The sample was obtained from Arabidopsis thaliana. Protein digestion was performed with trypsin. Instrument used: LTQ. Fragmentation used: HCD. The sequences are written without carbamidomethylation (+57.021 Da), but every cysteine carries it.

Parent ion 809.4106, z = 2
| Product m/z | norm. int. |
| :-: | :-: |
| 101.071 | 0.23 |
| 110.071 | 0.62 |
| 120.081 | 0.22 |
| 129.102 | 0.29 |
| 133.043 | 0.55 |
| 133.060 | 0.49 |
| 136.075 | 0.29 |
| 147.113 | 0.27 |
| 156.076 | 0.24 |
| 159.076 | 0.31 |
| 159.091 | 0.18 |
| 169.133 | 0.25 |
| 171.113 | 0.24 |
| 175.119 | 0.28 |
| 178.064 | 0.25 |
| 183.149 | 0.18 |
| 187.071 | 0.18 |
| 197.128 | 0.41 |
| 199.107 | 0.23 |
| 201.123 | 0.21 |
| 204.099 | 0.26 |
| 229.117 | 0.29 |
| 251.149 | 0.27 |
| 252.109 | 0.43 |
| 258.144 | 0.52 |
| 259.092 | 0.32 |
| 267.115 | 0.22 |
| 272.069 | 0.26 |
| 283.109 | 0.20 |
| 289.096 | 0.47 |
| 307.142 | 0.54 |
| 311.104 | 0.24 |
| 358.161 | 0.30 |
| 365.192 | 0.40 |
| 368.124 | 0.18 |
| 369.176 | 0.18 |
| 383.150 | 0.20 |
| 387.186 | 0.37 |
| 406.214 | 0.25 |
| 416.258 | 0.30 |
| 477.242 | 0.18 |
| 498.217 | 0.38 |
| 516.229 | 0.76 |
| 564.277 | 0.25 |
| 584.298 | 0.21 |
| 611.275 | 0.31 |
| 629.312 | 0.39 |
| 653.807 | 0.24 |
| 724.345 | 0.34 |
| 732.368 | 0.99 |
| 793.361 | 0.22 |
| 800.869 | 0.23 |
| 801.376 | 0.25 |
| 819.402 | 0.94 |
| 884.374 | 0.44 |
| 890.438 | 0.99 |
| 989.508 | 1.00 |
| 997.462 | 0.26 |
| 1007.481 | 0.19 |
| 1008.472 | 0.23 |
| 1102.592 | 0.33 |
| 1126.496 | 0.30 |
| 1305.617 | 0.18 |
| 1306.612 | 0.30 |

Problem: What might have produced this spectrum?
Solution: SAVEEIVASPASAVCK, secure, 99%

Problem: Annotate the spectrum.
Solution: 129.102 = y1-H2O, 133.043 = imm C(cam), 147.113 = y1, 159.076 = b2, 171.113 = int(AV), 201.123 = int(VE-CO), 229.117 = int(VE), 258.144 = b3, 259.092 = int(EE), 307.142 = y2, 358.161 = int(VEE), 369.176 = b4-H2O, 387.186 = b4, 406.214 = y3, 477.242 = y4, 498.217 = b5-H2O, 516.229 = b5, 564.277 = y5, 629.312 = b6, 732.368 = y7, 819.402 = y8, 890.438 = y9, 989.508 = y10, 1102.592 = y11